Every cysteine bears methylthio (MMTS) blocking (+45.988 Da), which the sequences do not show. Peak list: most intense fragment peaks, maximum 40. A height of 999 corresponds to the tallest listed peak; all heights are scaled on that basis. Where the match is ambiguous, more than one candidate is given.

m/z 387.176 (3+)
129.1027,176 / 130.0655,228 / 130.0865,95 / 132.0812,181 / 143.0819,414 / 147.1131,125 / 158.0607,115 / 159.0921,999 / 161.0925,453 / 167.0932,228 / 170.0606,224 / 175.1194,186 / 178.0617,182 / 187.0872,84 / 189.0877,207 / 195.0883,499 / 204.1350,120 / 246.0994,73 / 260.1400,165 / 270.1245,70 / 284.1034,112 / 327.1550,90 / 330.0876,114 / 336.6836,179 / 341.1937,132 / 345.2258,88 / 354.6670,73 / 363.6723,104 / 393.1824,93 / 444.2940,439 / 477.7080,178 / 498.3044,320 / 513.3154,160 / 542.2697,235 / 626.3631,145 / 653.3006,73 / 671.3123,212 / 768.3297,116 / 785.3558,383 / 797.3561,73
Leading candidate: STWNESNHGK (confident)
Formula: C48H70N16O18
Calculated mass: 1158.5054 Da
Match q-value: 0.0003
Termini: one end was not made by the enzyme
Order not shown by the fragments: S1-T2, S6-N7
Assignments:
m/z 129.1027: y_1-H2O
m/z 130.0865: y_1-NH3
m/z 147.1131: y_1
m/z 159.0921: Imm-W
m/z 161.0925: a_2
m/z 167.0932: int(HG-CO)
m/z 189.0877: b_2
m/z 195.0883: int(HG)
m/z 204.1350: y_2
m/z 327.1550: y_6-H2O 2+
m/z 341.1937: y_3
m/z 393.1824: y_7 2+
m/z 477.7080: y_8-NH3 2+
m/z 542.2697: y_5
m/z 653.3006: y_6-H2O
m/z 671.3123: y_6
m/z 768.3297: y_7-NH3
m/z 785.3558: y_7

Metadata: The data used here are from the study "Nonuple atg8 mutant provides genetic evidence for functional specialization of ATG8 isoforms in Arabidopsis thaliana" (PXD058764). Organism of origin: Arabidopsis thaliana. Sample conditions: strain: Col-0; material: seedlings, 7-day-old; extract: streptavidin pull-down of biotinylated proteins, on-bead trypsin digest. Digestion enzyme: trypsin. Peptides were fragmented with HCD and the spectra were recorded on Orbitrap Exploris 480.